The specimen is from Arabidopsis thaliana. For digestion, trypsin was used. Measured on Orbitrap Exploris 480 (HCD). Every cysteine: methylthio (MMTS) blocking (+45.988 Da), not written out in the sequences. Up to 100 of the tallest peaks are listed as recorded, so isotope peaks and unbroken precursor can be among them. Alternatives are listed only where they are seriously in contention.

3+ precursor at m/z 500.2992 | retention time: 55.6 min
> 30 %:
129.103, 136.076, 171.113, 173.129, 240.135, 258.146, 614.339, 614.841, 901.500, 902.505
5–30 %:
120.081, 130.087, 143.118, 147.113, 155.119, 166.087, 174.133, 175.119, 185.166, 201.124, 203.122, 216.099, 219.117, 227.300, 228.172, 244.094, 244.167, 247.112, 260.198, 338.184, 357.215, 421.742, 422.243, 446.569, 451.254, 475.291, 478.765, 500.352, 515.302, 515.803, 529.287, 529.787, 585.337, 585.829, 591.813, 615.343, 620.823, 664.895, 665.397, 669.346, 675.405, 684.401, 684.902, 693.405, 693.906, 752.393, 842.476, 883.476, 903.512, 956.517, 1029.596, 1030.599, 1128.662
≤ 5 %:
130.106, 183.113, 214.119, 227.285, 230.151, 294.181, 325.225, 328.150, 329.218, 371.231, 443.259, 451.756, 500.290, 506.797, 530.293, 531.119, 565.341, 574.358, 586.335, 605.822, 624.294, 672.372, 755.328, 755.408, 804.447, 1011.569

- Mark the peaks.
  y1 147.113, y2 260.198, y4 475.291, y5 574.358, y6 675.405, y7 804.447, y8 901.500, y8^2 451.254, y9 1029.596, y9^2 515.302, y10 1128.662, y12^2 664.895, y13^2 693.405, b2 171.113, b3 258.146, b4 371.231, y1-18 129.103, y1-17 130.087, y13-18^2 684.401, b3-18 240.135, a2 143.118, a3 230.151, int. VKP 325.225, int. PET 328.150, int. GSLV 357.215, y1-18 iso1 130.106, y8^2 iso1 451.756, y9^2 iso1 515.803, y12^2 iso1 665.397, y13-18^2 iso1 684.902, y13^2 iso1 693.906, y8 iso1 902.505, y8 iso2 903.512, y9 iso1 1030.599

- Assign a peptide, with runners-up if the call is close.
  LGSLVKPETVSQLK
Estimated probability: 99%

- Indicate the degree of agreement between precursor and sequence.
  Referenced to the computed m/z of 500.2995, the error is -0.6 ppm.